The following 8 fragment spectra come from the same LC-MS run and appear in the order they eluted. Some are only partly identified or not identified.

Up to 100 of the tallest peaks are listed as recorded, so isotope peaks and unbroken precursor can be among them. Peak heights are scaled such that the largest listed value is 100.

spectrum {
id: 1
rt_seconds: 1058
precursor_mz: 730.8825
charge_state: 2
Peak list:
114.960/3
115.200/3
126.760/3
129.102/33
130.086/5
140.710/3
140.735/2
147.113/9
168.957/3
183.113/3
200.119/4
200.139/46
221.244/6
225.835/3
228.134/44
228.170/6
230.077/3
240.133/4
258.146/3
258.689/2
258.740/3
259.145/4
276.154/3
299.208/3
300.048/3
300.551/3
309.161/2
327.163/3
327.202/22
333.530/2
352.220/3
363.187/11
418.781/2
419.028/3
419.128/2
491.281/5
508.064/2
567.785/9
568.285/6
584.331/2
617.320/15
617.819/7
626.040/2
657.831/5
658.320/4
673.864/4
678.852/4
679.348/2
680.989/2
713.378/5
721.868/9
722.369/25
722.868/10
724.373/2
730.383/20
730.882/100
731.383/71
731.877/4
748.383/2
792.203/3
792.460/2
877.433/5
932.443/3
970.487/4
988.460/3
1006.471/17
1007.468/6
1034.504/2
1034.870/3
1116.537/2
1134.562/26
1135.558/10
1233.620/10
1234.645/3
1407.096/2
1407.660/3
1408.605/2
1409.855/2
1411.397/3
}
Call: NLVKEEQEKSEK
Conf.: 99%
Next best: none close
PTMs: none; Calculated mass: 1459.7518 Da; Backbone bonds with an ion: 10 of 11
Explained peaks:
mz,ion
129.10,y1-H2O
130.09,y1-NH3
147.11,y1
200.14,a2
228.13,b2
228.17,int(VK)
258.15,y2-H2O
276.15,y2
299.21,a3
327.20,b3
363.19,y3
491.28,y4
567.79,y9(2+)
568.29,y9(2+) 13C
584.33,b5
617.32,y10(2+)
617.82,y10(2+) 13C
657.83,b11(2+)
673.86,y11(2+)
713.38,b6
721.87,precursor-H2O(2+)
722.37,precursor-NH3(2+)
722.87,precursor-NH3(2+) 13C
730.88,precursor(2+)
731.38,precursor(2+) 13C
748.38,y6
877.43,y7
970.49,b8
988.46,y8-H2O
1006.47,y8
1007.47,y8 13C
1116.54,y9-H2O
1134.56,y9
1135.56,y9 13C
1233.62,y10

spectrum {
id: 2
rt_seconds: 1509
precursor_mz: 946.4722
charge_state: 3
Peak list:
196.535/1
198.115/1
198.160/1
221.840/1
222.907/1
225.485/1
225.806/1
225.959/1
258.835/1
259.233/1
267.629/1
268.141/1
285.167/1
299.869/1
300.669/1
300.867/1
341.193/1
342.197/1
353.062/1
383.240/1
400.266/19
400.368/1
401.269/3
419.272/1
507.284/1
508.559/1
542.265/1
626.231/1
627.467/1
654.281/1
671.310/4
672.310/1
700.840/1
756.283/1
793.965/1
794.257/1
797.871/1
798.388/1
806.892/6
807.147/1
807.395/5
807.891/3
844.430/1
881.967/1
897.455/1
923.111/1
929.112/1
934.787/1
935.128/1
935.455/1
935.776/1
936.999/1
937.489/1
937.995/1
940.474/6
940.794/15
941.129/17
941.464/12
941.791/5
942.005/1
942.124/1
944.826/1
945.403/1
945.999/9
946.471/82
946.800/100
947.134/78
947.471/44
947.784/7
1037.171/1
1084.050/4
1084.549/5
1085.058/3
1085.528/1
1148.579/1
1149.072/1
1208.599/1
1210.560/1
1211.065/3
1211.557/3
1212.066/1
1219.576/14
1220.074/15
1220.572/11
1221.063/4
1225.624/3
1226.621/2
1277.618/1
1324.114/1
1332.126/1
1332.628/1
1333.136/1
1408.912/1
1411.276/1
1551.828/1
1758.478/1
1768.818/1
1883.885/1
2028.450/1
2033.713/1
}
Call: QRQEEPPPGPQRPDQSAAAAGPGDPKR
Conf.: 60%
Next best: none close
Explained peaks:
mz,ion
268.14,b2-NH3
285.17,b2
383.24,y3-NH3
400.27,y3
401.27,y3 13C
542.27,b4
654.28,b5-NH3
671.31,b5
672.31,b5 13C
798.39,b14-NH3(2+)
806.89,b14(2+)
807.40,b14(2+) 13C
807.89,b14(2+) 13C2
940.47,precursor-H2O(3+)
940.79,precursor-NH3(3+)
941.13,precursor-NH3(3+) 13C
941.46,precursor-NH3(3+) 13C2
941.79,precursor-NH3(3+) 13C3
946.47,precursor(3+)
946.80,precursor(3+) 13C
947.13,precursor(3+) 13C2
947.47,precursor(3+) 13C3
1084.05,y22(2+)
1084.55,y22(2+) 13C
1085.06,y22(2+) 13C2
1148.58,y23(2+)
1149.07,y23(2+) 13C
1208.60,y13-NH3
1210.56,b24-H2O(2+)
1211.07,b24-NH3(2+)
1211.56,b24-NH3(2+) 13C
1212.07,b24-NH3(2+) 13C2
1219.58,b24(2+)
1220.07,b24(2+) 13C
1220.57,b24(2+) 13C2
1221.06,b24(2+) 13C3
1225.62,y13
1226.62,y13 13C

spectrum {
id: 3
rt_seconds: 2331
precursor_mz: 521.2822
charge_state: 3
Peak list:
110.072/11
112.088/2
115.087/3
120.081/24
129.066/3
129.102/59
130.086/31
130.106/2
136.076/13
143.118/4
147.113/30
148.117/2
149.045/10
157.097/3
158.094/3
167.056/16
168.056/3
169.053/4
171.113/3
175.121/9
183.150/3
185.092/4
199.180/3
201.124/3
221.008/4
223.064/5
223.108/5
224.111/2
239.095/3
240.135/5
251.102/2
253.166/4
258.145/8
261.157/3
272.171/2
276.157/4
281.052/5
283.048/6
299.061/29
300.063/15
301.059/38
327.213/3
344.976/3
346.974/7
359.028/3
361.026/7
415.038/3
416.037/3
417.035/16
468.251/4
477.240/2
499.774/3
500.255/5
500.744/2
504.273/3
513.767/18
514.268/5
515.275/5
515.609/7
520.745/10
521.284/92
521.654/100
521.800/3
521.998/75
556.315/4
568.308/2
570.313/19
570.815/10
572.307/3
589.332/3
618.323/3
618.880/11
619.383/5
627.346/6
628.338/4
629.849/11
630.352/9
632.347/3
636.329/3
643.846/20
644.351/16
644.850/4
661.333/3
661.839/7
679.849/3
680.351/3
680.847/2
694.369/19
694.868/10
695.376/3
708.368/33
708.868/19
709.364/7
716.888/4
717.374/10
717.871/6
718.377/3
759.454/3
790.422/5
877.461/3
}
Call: LRELDRNELFEK
Conf.: 99%
Next best: none close
PTMs: none; Calculated mass: 1560.8260 Da; Backbone bonds with an ion: 5 of 11
Explained peaks:
mz,ion
112.09,immonium R-NH3
120.08,immonium F
129.10,y1-H2O
130.09,y1-NH3
130.11,y1-H2O 13C
147.11,y1
148.12,y1 13C
253.17,b2-NH3
258.15,y2-H2O
276.16,y2
468.25,y7(2+)
513.77,b8(2+)
514.27,b8(2+) 13C
515.61,precursor-NH3(3+)
521.28,precursor(3+)
570.31,b9(2+)
570.82,b9(2+) 13C
627.35,b5
643.85,b10(2+)
644.35,b10(2+) 13C
644.85,b10(2+) 13C2
708.37,b11(2+)
708.87,b11(2+) 13C
709.36,b11(2+) 13C2

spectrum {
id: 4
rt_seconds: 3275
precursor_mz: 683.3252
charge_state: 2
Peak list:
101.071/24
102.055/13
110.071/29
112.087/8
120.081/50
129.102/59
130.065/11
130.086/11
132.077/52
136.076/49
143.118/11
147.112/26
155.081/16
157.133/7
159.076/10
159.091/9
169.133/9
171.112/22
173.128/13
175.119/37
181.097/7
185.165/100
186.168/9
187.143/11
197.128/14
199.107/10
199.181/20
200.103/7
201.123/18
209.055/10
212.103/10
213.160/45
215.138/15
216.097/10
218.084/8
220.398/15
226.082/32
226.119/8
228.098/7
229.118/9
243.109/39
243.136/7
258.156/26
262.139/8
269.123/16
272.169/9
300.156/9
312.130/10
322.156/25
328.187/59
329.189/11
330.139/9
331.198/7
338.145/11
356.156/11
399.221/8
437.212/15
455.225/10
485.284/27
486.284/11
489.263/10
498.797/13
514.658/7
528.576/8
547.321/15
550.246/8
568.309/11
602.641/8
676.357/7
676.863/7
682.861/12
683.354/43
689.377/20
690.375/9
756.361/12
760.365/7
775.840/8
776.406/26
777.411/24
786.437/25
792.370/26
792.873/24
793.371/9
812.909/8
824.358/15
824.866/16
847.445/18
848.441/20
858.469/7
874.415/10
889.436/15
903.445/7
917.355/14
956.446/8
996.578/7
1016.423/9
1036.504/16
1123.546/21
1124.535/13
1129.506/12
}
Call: NQSFCPTVNLDK
Conf.: 99%
Next best: none close
PTMs: none; Calculated mass: 1364.6395 Da; Backbone bonds with an ion: 8 of 11
Explained peaks:
mz,ion
101.07,immonium Q
120.08,immonium F
129.10,y1-H2O
130.09,y1-NH3
147.11,y1
226.08,b2-NH3
243.11,b2
262.14,y2
312.13,b3-H2O
330.14,b3
489.26,y4
689.38,y6
690.38,y6 13C
786.44,y7
889.44,y8
1036.50,y9
1123.55,y10

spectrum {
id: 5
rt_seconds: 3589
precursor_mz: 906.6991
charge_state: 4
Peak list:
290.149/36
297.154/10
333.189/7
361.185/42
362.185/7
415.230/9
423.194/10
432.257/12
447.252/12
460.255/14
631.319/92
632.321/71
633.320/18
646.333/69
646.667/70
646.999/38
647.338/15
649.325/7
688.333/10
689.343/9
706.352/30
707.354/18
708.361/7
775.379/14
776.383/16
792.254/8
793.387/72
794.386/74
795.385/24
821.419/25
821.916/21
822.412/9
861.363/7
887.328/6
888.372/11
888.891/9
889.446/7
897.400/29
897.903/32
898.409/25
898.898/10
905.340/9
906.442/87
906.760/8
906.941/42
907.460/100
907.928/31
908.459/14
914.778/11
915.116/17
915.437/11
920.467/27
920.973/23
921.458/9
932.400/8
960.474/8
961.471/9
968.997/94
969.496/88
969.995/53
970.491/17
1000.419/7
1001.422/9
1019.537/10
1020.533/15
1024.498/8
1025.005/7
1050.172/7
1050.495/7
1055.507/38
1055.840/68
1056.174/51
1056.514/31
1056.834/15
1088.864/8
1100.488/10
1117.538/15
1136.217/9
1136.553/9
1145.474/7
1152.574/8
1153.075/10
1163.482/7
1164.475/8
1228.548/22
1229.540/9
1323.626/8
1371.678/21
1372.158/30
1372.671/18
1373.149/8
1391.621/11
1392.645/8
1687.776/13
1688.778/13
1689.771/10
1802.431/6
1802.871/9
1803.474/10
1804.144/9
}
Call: AFAAVPTSHPPEDAPAQPPTPGPAASPEQLSFRER
Conf.: 90%
Next best: none close
PTMs: none; Calculated mass: 3622.7805 Da; Backbone bonds with an ion: 10 of 34
Explained peaks:
mz,ion
290.15,b3
297.15,int(PAQ)
333.19,a4
361.19,b4
362.19,b4 13C
423.19,int(PTSH)
432.26,a5
460.26,b5
646.33,y18(3+)
646.67,y18(3+) 13C
647.00,y18(3+) 13C2
647.34,y18(3+) 13C3
821.42,y15(2+)
821.92,y15(2+) 13C
822.41,y15(2+) 13C2
914.78,y26(3+)
915.12,y26(3+) 13C
920.47,y17(2+)
920.97,y17(2+) 13C
960.47,y27(3+)
961.47,b10-H2O
969.00,y18(2+)
969.50,y18(2+) 13C
970.00,y18(2+) 13C2
970.49,y18(2+) 13C3
1024.50,y19-NH3(2+)
1025.01,y19-NH3(2+) 13C
1055.51,y30(3+)
1055.84,y30(3+) 13C
1056.17,y30(3+) 13C2
1056.51,y30(3+) 13C3
1117.54,b23(2+)
1152.57,y22(2+)
1153.08,y22(2+) 13C
1371.68,y26(2+)
1687.78,b17
1688.78,b17 13C
1689.77,b17 13C2

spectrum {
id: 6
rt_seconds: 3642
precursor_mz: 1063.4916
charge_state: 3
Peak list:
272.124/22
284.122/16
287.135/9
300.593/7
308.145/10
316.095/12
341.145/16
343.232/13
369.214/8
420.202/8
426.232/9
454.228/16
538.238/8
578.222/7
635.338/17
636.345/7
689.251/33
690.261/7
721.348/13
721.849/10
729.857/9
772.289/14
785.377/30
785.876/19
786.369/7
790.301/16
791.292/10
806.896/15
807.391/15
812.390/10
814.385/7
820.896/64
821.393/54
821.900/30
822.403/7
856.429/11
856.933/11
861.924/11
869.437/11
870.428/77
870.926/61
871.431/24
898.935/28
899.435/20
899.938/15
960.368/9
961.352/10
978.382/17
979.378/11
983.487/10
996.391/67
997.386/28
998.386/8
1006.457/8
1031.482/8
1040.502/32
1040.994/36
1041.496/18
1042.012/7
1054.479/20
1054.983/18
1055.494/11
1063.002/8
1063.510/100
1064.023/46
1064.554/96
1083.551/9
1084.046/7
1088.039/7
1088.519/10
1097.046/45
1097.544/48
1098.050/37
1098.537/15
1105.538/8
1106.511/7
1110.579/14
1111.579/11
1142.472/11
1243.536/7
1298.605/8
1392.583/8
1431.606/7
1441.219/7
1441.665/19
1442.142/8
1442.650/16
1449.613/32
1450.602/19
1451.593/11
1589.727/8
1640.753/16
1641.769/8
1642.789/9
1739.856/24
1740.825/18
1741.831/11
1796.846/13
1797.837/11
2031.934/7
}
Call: KYTELPHGAISEDQAVGPADIPCDSTGQTST
Conf.: 90%
Next best: none close
PTMs: none; Calculated mass: 3187.4616 Da; Backbone bonds with an ion: 11 of 30
Explained peaks:
mz,ion
284.12,int(PAD)
287.14,int(TGQ)
308.15,y3
316.10,int(PCD)
341.15,int(GPAD)
426.23,b7-H2O(2+)
635.34,b5
636.35,b5 13C
721.35,b13(2+)
721.85,b13(2+) 13C
785.38,b14(2+)
785.88,b14(2+) 13C
812.39,b15-NH3(2+)
820.90,b15(2+)
821.39,b15(2+) 13C
821.90,b15(2+) 13C2
822.40,b15(2+) 13C3
861.92,b16-NH3(2+)
869.44,b7
870.43,b16(2+)
870.93,b16(2+) 13C
871.43,b16(2+) 13C2
898.94,b17(2+)
899.44,b17(2+) 13C
899.94,b17(2+) 13C2
978.38,y10-H2O
979.38,y10-H2O 13C
996.39,y10
997.39,y10 13C
998.39,y10 13C2
1031.48,b20-H2O(2+)
1040.50,b20(2+)
1088.04,b21-H2O(2+)
1088.52,b21-NH3(2+)
1097.05,b21(2+)
1097.54,b21(2+) 13C
1098.05,b21(2+) 13C2
1110.58,b10
1111.58,b10 13C
1392.58,y14
1431.61,y15-H2O
1441.67,b13
1449.61,y15
1640.75,b15
1641.77,b15 13C
1739.86,b16
1796.85,b17
1797.84,b17 13C

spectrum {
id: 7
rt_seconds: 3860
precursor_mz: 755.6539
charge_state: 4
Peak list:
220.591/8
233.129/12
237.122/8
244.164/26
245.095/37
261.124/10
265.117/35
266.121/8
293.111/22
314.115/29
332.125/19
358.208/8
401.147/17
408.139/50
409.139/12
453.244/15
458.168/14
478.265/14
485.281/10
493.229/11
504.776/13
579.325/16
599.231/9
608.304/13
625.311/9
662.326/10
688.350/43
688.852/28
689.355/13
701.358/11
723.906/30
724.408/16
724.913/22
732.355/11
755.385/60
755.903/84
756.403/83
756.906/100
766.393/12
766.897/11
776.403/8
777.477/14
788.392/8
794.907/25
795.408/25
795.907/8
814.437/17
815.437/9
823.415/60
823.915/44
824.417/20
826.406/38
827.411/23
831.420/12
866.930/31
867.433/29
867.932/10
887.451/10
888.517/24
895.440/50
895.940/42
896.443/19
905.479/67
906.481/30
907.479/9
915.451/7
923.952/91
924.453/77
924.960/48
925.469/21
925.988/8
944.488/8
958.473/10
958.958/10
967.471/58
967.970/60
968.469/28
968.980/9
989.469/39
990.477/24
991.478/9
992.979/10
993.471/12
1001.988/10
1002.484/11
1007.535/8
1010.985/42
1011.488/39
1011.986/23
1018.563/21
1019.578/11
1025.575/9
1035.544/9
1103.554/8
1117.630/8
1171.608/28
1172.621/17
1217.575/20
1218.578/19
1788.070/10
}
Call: LSTDQRLPPYPYSSPSLVLPTQPHTPK
Conf.: 99%
Next best: none close
PTMs: none; Calculated mass: 3018.5815 Da; Backbone bonds with an ion: 10 of 26
Explained peaks:
mz,ion
233.13,y4-NH3(2+)
244.16,y2
453.24,y8(2+)
504.78,b9(2+)
579.33,y5
662.33,int(PTQPHT)
701.36,b6
814.44,b7
815.44,b7 13C
895.44,b16(2+)
895.94,b16(2+) 13C
896.44,b16(2+) 13C2
905.48,y8
906.48,y8 13C
907.48,y8 13C2
1018.56,y9
1117.63,y10
1171.61,b10
1172.62,b10 13C

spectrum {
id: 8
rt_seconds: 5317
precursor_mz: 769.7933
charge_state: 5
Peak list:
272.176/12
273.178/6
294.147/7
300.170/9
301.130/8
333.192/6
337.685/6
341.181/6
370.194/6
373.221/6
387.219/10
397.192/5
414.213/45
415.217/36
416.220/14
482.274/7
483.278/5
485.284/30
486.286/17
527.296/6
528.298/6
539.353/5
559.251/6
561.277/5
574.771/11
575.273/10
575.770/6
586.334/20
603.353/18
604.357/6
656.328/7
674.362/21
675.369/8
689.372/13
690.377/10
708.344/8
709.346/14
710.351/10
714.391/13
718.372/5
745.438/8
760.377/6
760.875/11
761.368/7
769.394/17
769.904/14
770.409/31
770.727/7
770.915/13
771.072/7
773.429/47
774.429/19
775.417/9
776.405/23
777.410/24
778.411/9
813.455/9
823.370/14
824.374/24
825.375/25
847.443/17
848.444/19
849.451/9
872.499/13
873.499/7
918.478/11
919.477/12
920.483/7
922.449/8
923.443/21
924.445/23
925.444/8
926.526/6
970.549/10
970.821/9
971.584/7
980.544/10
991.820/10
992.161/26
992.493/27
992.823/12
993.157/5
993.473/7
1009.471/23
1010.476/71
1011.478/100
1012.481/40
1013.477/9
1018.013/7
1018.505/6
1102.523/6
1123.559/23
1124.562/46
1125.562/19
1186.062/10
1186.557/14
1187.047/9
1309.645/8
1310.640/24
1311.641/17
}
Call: FRLEQVVPAFQDLVYGWNRHEVASVEGDPVIM(+15.99)K
Conf.: 90%
Next best: none close
PTMs: oxidation on M32; Calculated mass: 3843.9407 Da; Backbone bonds with an ion: 7 of 32
Explained peaks:
mz,ion
294.15,y2
337.69,b5(2+)
387.22,b6(2+)
485.28,b8(2+)
539.35,y5-CH4SO
559.25,int(PAFQD)
586.33,y5-NH3
603.35,y5
604.36,y5 13C
674.36,b5
675.37,b5 13C
718.37,y6
745.44,a6
773.43,b6
774.43,b6 13C
872.50,b7
873.50,b7 13C
991.82,y26(3+)
992.16,y26(3+) 13C
992.49,y26(3+) 13C2
992.82,y26(3+) 13C3
Further peaks fit a co-eluting peptide: LNWLSVDFNNWK (2+, m/z 768.39): y2 333.19, b3 414.21, b4 527.30, y4 561.28, y5 708.34, y6 823.37, y8 1009.47

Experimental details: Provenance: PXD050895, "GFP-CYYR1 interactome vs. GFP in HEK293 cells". Derived from Homo sapiens. Sample details: strain: HEK293; material: cell lysate; extract: GFP-Trap affinity pull-down. Proteolytic enzyme: trypsin. For these measurements the instrument was Q Exactive HF-X and fragmentation was done by HCD.